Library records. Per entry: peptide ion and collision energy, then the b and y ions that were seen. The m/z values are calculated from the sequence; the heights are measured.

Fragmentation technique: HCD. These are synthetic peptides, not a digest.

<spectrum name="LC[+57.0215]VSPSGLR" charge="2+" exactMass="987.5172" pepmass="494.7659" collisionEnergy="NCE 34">
<mz_array>175.119 265.158 274.122 288.203 308.674 345.224 373.190 432.257 438.224 460.222 529.309 616.341 715.410 875.440</mz_array>
<intensity_array>26 3 44 1 1 2 2 3 2 2 40 92 100 21</intensity_array>
<label>"y1" "y5^2" "b2" "y2" "y6^2" "y3" "b3" "y4" "y8^2" "b4" "y5" "y6" "y7" "y8"</label>
</spectrum>

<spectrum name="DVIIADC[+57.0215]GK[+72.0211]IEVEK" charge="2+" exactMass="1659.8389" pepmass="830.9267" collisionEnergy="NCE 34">
<mz_array>147.113 215.103 276.155 328.187 375.224 441.271 504.266 512.308 617.350 627.335 817.467 844.387 874.488</mz_array>
<intensity_array>10 100 10 72 13 12 27 2 21 1 5 2 17</intensity_array>
<label>"y1" "b2" "y2" "b3" "y3" "b4" "y4" "b5" "y5" "b6" "y6" "b8" "y7"</label>
</spectrum>

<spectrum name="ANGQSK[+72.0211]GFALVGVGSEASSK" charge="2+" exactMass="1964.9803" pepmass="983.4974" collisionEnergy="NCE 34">
<mz_array>147.113 186.087 234.145 243.109 321.177 371.167 392.214 458.199 521.257 608.289 626.333 665.310 764.378 821.400 920.468 933.442 1033.552 1104.589 1145.595 1251.658 1308.679 1508.796 1595.828</mz_array>
<intensity_array>13 17 14 12 17 3 21 4 6 10 5 60 14 100 50 3 36 35 3 16 53 11 15</intensity_array>
<label>"y1" "b2" "y2" "b3" "y3" "b4" "y4" "b5" "y5" "y6" "y13^2" "y7" "y8" "y9" "y10" "b9" "y11" "y12" "b11" "y13" "y14" "y15" "y16"</label>
</spectrum>

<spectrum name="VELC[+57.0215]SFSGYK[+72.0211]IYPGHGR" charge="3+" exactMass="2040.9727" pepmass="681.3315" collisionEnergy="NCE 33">
<mz_array>175.119 185.103 213.614 229.118 232.140 262.140 342.202 343.672 369.199 426.221 500.272 502.233 523.274 581.804 610.315 653.831 678.829 686.337 727.365 770.881 799.421 999.537 1162.600 1219.622 1306.654 1453.722 1540.754</mz_array>
<intensity_array>6 1 1 50 7 10 7 3 6 11 2 1 100 1 1 3 1 62 2 3 42 21 6 14 16 3 5</intensity_array>
<label>"y1" "y3^2" "y4^2" "b2" "y2" "y5^2" "b3" "y6^2" "y3" "y4" "y8^2" "b4" "y5" "y9^2" "y10^2" "y11^2" "b11^2" "y6" "y12^2" "y13^2" "y7" "y8" "y9" "y10" "y11" "y12" "y13"</label>
</spectrum>

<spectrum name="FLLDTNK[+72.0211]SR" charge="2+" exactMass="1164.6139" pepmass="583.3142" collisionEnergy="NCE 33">
<mz_array>175.119 261.160 262.151 339.182 374.244 453.238 462.267 489.271 576.310 590.318 677.358 704.361 792.385 905.469 1018.553</mz_array>
<intensity_array>8 30 4 2 1 1 4 1 10 1 39 1 64 100 9</intensity_array>
<label>"y1" "b2" "y2" "y5^2" "b3" "y7^2" "y3" "b4" "y4" "b5" "y5" "b6" "y6" "y7" "y8"</label>
</spectrum>

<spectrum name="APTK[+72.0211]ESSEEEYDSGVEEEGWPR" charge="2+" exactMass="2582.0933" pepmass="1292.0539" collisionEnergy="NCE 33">
<mz_array>169.097 175.119 270.145 272.172 458.251 470.261 515.273 599.304 644.315 773.358 773.368 902.400 902.410 1001.469 1058.490 1145.522 1260.549 1423.612 1552.655 1681.698 1681.708 1810.740 1810.750 1897.772 1984.804</mz_array>
<intensity_array>16 24 10 76 14 37 56 54 22 34 34 52 52 22 26 100 47 41 41 23 23 16 16 16 31</intensity_array>
<label>"b2" "y1" "b3" "y2" "y3" "b4" "y4" "b5" "y5" "y6" "b7" "y7" "b8" "y8" "y9" "y10" "y11" "y12" "y13" "y14" "b15" "y15" "b16" "y16" "y17"</label>
</spectrum>

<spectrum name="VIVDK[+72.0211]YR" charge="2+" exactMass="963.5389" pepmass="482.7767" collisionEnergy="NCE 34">
<mz_array>175.119 213.160 327.166 338.182 376.701 538.298 653.325 752.394 865.478</mz_array>
<intensity_array>13 17 1 3 1 27 33 100 13</intensity_array>
<label>"y1" "b2" "y4^2" "y2" "y5^2" "y3" "y4" "y5" "y6"</label>
</spectrum>

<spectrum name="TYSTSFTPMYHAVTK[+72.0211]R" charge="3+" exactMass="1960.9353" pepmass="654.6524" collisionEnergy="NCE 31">
<mz_array>175.119 265.118 352.150 375.235 392.227 473.759 539.279 575.351 587.805 638.329 646.388 687.298 694.303 711.864 755.380 783.447 788.346 805.903 849.419 885.399 930.951 946.510 1016.439 1077.551 1174.604 1179.503 1275.651 1422.720 1509.752 1610.800</mz_array>
<intensity_array>44 61 9 7 12 14 11 22 100 34 38 1 1 14 26 50 2 15 47 14 6 16 1 7 89 1 14 1 2 1</intensity_array>
<label>"y1" "b2" "b3" "y2" "y6^2" "y7^2" "y8^2" "y4" "y9^2" "y10^2" "y5" "b6" "b12^2" "y11^2" "y12^2" "y6" "b7" "y13^2" "y14^2" "b8" "y15^2" "y7" "b9" "y8" "y9" "b10" "y10" "y11" "y12" "y13"</label>
</spectrum>

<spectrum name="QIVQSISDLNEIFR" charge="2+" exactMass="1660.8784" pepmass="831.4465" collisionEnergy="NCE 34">
<mz_array>175.119 242.150 322.187 341.218 435.271 469.277 564.314 678.357 791.441 906.468 993.500 1106.584 1193.616 1321.675 1420.743</mz_array>
<intensity_array>23 45 11 21 10 4 5 13 45 22 93 42 100 59 72</intensity_array>
<label>"y1" "b2" "y2" "b3" "y3" "b4" "y4" "y5" "y6" "y7" "y8" "y9" "y10" "y11" "y12"</label>
</spectrum>

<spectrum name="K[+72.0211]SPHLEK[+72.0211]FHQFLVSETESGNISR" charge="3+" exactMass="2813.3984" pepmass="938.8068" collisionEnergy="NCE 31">
<mz_array>175.119 262.151 288.155 375.235 385.208 482.759 489.278 522.267 540.252 546.299 624.822 633.331 635.351 646.328 688.852 719.862 762.374 762.386 764.394 818.928 852.421 863.422 868.462 911.978 925.955 964.510 976.499 992.464 1026.013 1027.023 1079.496 1090.535 1091.544 1111.578 1147.077 1163.571 1178.565 1215.606 1248.637 1264.132 1291.649 1307.648 1320.651 1376.696 1438.717 1566.776 1636.848 1703.835 1735.917</mz_array>
<intensity_array>51 10 19 1 4 3 1 13 1 13 33 37 12 1 63 5 72 72 10 57 10 52 32 3 3 12 2 27 2 3 100 13 7 22 7 3 74 11 6 24 40 3 1 1 19 13 1 2 1</intensity_array>
<label>"y1" "y2" "b2" "y3" "b3" "b7^2" "y4" "b4" "y10^2" "y5" "b9^2" "y6" "b5" "y12^2" "b10^2" "y13^2" "y7" "b11^2" "b6" "b12^2" "y15^2" "y8" "b13^2" "b14^2" "y16^2" "b7" "b15^2" "y9" "y17^2" "b16^2" "y10" "y18^2" "b17^2" "b8" "y19^2" "b19^2" "y11" "y20^2" "b9" "y21^2" "y12" "y22^2" "b22^2" "b10" "y13" "y14" "b12" "y15" "b13"</label>
</spectrum>